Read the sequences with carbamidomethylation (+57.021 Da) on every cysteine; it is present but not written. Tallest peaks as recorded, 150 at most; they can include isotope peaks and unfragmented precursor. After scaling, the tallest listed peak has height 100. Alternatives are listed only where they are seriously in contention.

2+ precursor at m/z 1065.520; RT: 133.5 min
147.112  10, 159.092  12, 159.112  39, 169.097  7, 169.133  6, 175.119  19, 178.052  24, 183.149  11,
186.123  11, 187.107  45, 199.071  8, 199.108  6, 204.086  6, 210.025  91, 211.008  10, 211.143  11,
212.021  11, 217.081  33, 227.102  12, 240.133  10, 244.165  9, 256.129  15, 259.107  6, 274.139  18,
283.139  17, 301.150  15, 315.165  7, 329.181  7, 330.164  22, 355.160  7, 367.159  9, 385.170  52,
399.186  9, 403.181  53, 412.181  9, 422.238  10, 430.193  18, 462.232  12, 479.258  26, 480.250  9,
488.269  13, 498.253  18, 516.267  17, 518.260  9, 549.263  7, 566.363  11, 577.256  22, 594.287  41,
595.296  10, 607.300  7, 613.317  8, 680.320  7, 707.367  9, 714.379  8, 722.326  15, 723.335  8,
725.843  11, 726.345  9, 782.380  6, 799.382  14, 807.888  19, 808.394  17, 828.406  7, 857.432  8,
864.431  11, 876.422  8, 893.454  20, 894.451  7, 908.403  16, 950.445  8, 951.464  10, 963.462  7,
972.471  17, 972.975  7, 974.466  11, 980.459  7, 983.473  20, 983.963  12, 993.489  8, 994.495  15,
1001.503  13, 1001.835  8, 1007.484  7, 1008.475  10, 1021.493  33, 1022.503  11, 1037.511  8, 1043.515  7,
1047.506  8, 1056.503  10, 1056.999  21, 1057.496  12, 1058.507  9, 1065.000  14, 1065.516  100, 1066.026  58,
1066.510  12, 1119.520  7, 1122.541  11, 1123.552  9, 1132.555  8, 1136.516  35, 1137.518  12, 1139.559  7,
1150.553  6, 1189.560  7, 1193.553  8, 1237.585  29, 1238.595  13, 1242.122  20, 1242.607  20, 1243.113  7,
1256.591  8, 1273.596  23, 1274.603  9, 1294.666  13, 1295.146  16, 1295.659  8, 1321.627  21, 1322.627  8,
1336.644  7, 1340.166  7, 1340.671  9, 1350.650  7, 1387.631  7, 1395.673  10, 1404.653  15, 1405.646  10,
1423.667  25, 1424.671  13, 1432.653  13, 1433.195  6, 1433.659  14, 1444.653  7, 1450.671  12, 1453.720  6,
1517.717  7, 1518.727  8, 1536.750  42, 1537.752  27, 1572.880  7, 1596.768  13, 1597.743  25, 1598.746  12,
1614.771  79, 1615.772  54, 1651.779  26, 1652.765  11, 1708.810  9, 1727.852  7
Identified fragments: 480.250 = y4, 594.287 = y5, 707.367 = y6, 893.454 = y7, 1008.475 = y8, 1273.596 = y10, 1517.717 = y12, 1614.771 = y13, 807.888 = y13^2, 1727.852 = y14, 864.431 = y14^2, 972.471 = y16^2, 187.107 = b2, 274.139 = b3, 403.181 = b4, 516.267 = b5, 613.317 = b6, 857.432 = b8, 994.495 = b9, 1237.585 = b11, 1423.667 = b12, 1536.750 = b13, 462.232 = y4-18, 577.256 = y5-17, 876.422 = y7-17, 1596.768 = y13-18, 1597.743 = y13-17, 799.382 = y13-17^2, 963.462 = y16-18^2, 169.097 = b2-18, 256.129 = b3-18, 385.170 = b4-18, 498.253 = b5-18, 1518.727 = b13-18, 974.466 = b17-17^2, 159.112 = a2, 488.269 = a5, 1395.673 = a12, 1056.503 = precursor-18^2, 1056.999 = precursor-17^2, 1065.516 = precursor^2, 183.149 = LP-28 internal, 186.123 = GK internal, 199.071 = SE-18 internal, 211.143 = LP internal, 217.081 = SE internal, 315.165 = GKE internal, 330.164 = SEL internal, 607.300 = PIMHQ internal, 722.326 = PIMHQD internal, 159.092 = Imm-W, 723.335 = PIMHQD internal M+1, 808.394 = y13^2 M+1, 894.451 = y7 M+1, 972.975 = y16^2 M+1, 1057.496 = precursor-17^2 M+1, 1066.026 = precursor^2 M+1, 1238.595 = b11 M+1, 1274.603 = y10 M+1, 1424.671 = b12 M+1, 1537.752 = b13 M+1, 1598.746 = y13-17 M+1, 1615.772 = y13 M+1
What it could be:
1. SVSELPIMHQDWLNGKEF (0.99)
Formula: C96H144N24O29S
Share of listed intensity explained: 55%
Bond coverage: 12 of 17
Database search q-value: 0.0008
Precursor neutral mass: 2129.025 Da
Peptide ends: one end was not made by the enzyme
Residues the ladder does not order: S1-V2, I7-M8, G15-F18

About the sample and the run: Species in the dataset: Homo sapiens and Mus musculus. Enzyme: trypsin. The experiment used Q Exactive as its mass spectrometer.